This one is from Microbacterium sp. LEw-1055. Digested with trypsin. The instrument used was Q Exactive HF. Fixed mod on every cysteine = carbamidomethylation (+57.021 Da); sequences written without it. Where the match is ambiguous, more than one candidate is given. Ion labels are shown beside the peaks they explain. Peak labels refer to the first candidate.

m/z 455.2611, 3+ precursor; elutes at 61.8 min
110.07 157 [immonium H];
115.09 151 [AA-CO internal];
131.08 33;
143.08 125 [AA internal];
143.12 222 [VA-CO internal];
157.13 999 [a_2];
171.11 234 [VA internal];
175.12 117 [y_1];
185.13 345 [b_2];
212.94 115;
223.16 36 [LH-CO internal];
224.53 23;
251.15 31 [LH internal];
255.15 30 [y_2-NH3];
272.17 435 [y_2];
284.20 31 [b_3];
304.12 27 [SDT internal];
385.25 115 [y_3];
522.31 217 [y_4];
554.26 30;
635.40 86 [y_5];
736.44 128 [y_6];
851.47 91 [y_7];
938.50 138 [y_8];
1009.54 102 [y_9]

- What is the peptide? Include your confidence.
  AIVAASDTLHIPR - 0.99

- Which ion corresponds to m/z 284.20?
  For m/z 284.20, the assignment is b_3: the first 3 residues (AIV), charge 1+.